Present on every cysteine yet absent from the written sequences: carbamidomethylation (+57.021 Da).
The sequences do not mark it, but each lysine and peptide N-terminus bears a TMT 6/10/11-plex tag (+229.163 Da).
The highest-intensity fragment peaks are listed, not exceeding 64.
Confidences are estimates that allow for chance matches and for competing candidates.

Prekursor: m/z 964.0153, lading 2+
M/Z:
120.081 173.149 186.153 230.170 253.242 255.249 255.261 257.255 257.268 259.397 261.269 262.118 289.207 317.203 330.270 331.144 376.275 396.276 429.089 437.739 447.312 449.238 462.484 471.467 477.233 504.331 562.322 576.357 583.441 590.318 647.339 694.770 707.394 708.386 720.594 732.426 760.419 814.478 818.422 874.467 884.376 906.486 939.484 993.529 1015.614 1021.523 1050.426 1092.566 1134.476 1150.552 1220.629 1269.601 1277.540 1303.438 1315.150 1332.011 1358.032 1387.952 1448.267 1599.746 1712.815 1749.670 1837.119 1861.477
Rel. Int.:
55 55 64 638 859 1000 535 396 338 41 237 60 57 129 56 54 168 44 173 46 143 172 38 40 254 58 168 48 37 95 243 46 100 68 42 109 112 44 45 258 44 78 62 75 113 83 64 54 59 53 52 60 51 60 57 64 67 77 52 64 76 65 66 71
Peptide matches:
- SCLGLNFAQMEAK 0.99
Elemental formula: C78[13C]8H141N19[15N]2O24S2
Calculated monoisotopic mass: 1926.0109 Da
Precursor mass error: +2.7 ppm
Explained intensity: 36%
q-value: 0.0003
Measured neutral mass: 1926.016 Da
Stretches of unproven order: none
Interpreted peaks:
  376.275 y1
  447.312 y2
  576.357 y3
  707.394 y4
  906.486 y6
  317.203 b1
  477.233 b2
  590.318 b3
  647.339 b4
  760.419 b5
  874.467 b6
  1021.523 b7
  1092.566 b8
  1220.629 b9
  818.422 y5-NH3
  289.207 a1
  449.238 a2
  562.322 a3
  732.426 a5
  331.144 internal CLG
  120.081 imm(F)
  230.170 whole tag

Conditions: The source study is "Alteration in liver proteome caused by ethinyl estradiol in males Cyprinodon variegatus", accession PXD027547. Taxonomy: Cyprinodon variegatus. Recorded for this sample: run type: fraction series; material: liver; sex: male; TMT mix: 5 ethinyl estradiol 100 ng/L pools and 5 solvent control (DMSO) pools; time: 7 days exposure. Peptides were generated by digestion with trypsin. The experiment used LTQ Orbitrap Elite as its mass spectrometer.